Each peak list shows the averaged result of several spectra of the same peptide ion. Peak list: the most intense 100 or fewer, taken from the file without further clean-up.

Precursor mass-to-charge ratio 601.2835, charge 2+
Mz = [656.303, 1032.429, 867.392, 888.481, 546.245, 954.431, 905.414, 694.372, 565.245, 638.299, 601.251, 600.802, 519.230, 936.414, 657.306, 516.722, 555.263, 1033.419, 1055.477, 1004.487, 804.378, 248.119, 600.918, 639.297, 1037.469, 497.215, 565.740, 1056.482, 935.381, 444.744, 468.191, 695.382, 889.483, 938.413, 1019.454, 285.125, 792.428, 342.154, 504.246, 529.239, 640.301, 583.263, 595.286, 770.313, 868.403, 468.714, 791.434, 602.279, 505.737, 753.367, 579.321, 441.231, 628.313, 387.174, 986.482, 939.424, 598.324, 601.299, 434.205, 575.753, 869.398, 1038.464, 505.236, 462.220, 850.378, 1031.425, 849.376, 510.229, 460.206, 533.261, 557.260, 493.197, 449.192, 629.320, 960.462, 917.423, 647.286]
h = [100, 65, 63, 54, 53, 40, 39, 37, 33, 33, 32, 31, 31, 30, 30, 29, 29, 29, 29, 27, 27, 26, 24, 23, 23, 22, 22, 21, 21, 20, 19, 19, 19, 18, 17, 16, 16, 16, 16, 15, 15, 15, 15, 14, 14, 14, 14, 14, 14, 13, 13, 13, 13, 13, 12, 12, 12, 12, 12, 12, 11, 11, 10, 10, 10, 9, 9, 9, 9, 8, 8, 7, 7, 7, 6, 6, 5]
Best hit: FHGVNTPNSTQ
P(correct): 0.99
Modified residues: none; Formula: C51H76N16O18; Calculated mass: 1200.5523 Da; Cleavages seen: 9 of 10; Stretches of unproven order: F1-H2
Matched peaks: 656.303 (b6), 867.392 (b8), 546.245 (y5), 954.431 (b9), 638.299 (b6-18), 519.230 (b10-18(2+)), 936.414 (b9-18), 657.306 (b6 isotope), 555.263 (b5), 1055.477 (b10), 248.119 (y2), 639.297 (b6-18 isotope), 1037.469 (b10-18), 1056.482 (b10 isotope), 285.125 (b2), 342.154 (b3), 640.301 (b6-18 2nd isotope), 868.403 (b8 isotope), 468.714 (b9-18(2+)), 753.367 (b7), 441.231 (b4), 628.313 (a6), 434.205 (b8(2+)), 869.398 (b8 2nd isotope), 1038.464 (b10-18 isotope), 850.378 (b8-17), 849.376 (b8-18), 449.192 (y4), 629.320 (a6 isotope), 917.423 (y9), 647.286 (y6)

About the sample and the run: The sample was prepared from Zea mays. Precursor fragmentation: CID.